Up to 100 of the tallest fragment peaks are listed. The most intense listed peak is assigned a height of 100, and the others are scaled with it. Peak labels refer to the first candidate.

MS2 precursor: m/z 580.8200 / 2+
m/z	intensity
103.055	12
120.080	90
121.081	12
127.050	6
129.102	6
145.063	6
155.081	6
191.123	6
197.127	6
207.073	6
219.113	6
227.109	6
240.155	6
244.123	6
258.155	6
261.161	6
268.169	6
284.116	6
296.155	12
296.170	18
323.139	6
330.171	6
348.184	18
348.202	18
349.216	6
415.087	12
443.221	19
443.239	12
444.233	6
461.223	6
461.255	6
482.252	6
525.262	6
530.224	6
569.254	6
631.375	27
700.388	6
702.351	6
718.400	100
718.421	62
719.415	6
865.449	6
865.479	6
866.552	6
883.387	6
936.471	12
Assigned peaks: 261.161 -> y2 +NK | 348.184 -> y3 +S | 461.255 -> y4 +L | 631.375 -> y6 +GI | 718.400 -> y7 +S | 865.479 -> y8 +F | 936.471 -> y9 +A | 296.155 -> b3 +[-17.0265]-QIA | 443.221 -> b4 +F | 700.388 -> b7 +SGI | 129.102 -> y1-H2O | 244.123 -> y2-NH3 | 330.171 -> y3-H2O | 443.239 -> y4-H2O | 444.233 -> y4-NH3 | 569.254 -> b6-H2O | 197.127 -> a2 | 268.169 -> a3 | 127.050 -> int SG-H2O | 145.063 -> int SG | 219.113 -> int AF | 120.080 -> F immonium | 121.081 -> F immonium isotope | 719.415 -> y7 isotope
Sequence: [-17.0265]-QIAFSGILSNK
Confidence in the match: 99%
Formula: C53H85N13O16; Calculated mass: 1159.6237 Da; Precursor mass error: +1.5 ppm; Explained intensity: 63%; Cleavages seen: 7 of 10; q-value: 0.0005

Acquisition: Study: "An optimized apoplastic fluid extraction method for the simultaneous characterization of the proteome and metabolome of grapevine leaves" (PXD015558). The sample under study is from Vitis vinifera. Sample details: material: leaf apoplastic fluid; extract: apoplastic proteins, methanol/ammonium acetate precipitated, in-gel trypsin digest. Proteolysis was carried out with trypsin. For these measurements the instrument was TripleTOF 6600.